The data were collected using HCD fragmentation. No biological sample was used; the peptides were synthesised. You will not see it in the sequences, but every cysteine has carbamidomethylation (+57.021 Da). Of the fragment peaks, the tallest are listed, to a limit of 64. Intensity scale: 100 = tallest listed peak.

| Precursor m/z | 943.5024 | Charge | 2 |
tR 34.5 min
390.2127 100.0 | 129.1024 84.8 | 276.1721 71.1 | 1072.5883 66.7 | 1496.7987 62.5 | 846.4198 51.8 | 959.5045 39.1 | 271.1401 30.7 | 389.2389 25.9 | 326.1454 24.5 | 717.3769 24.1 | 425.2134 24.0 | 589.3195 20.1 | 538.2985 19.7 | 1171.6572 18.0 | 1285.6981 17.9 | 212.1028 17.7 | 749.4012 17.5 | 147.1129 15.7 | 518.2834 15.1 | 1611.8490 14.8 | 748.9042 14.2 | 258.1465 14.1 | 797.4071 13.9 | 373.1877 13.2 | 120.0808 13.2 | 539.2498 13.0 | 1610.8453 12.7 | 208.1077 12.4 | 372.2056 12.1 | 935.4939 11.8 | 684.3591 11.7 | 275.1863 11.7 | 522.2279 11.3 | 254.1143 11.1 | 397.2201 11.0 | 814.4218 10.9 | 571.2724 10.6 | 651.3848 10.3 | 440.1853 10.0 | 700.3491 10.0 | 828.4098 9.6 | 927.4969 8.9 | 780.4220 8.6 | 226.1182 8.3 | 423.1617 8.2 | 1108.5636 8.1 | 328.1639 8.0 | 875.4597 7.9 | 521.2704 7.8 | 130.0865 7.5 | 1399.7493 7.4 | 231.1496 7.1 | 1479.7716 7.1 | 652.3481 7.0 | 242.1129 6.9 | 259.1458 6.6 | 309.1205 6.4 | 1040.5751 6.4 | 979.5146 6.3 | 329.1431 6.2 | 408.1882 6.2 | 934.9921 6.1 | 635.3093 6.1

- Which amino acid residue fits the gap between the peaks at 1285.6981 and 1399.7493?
  The interval measures 114.0512 and matches asparagine (N), residue mass 114.0429.

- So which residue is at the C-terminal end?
  Lysine [K].

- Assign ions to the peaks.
  Imm-F: 120.08
y1-H2O: 129.10
y1-NH3: 130.09
y1: 147.11
int. NP: 212.10
y2-H2O: 258.15
b2-NH3: 259.15
b2: 276.17
int. NPN: 326.15
int. NNV: 328.16
int. EQA: 329.14
b3-H2O: 372.21
b3-NH3: 373.19
y3: 389.24
b3: 390.21
int. PNNV: 425.21
int. NPNN: 440.19
y4: 518.28
int. PNNVL: 538.30
y5: 589.32
int. PNNVLI: 651.38
y6-NH3: 700.35
y6: 717.38
y13²⁺: 748.90
y13²⁺ 13C: 749.40
b7: 814.42
y7-H2O: 828.41
y7: 846.42
b8: 927.50
precursor-NH3²⁺: 934.99
precursor-NH3²⁺ 13C: 935.49
y8: 959.50
y9: 1072.59
y10: 1171.66
y11: 1285.70
y12: 1399.75
b13-H2O: 1479.77
y13: 1496.80
b14: 1610.85
b14 13C: 1611.85

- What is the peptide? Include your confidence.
    FKNPNNVLIEQAELEK - very strong

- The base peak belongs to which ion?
  The ion b3 accounts for m/z 390.2127: the first 3 residues (FKN), charge 1+.

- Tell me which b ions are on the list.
  b2, b3, b7, b8 and b14.

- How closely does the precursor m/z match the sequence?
  By calculation the m/z is 943.5045, which means an error of -2.3 ppm.